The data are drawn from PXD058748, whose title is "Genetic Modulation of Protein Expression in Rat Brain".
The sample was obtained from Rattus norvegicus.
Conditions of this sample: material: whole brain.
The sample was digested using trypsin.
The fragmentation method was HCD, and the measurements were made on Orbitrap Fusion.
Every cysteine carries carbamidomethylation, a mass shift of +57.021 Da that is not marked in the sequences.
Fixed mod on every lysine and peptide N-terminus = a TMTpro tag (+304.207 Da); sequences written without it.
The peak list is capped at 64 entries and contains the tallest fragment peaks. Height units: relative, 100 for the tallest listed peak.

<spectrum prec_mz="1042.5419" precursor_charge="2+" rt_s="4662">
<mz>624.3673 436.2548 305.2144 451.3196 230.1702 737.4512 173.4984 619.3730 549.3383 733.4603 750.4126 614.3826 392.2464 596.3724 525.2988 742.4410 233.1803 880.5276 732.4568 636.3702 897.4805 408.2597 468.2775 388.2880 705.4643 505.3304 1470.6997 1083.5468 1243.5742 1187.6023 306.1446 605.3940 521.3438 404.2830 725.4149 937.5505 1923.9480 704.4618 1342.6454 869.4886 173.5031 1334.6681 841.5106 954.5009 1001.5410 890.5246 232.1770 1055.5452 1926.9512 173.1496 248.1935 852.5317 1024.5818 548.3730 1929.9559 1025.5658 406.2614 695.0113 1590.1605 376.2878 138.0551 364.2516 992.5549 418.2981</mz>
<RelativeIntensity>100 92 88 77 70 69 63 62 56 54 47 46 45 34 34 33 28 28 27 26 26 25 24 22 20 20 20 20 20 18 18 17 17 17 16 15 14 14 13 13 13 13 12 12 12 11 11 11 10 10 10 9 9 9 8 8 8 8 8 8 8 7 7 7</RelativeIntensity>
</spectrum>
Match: MLSNFGECVQYK
Assignment confidence: very strong
Chemical formula: C80[13C]14H148N18[15N]4O26S2; Theoretical neutral mass: 2083.0728 Da; Share of listed intensity explained: 45%; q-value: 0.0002; Measured neutral mass: 2083.069 Da
Fragment assignments: 436.2548 b1, 305.2144 tag ion, 451.3196 y1, 549.3383 b2, 750.4126 b4, 614.3826 y2, 596.3724 y2-18, 742.4410 y3, 636.3702 b3, 897.4805 b5, 408.2597 a1, 1470.6997 b10, 1083.5468 b7, 1243.5742 b8, 1187.6023 y7, 521.3438 a2, 725.4149 y3-17, 1342.6454 b9, 869.4886 a5, 1334.6681 y8, 841.5106 y4, 954.5009 b6, 1001.5410 y5, 1055.5452 a7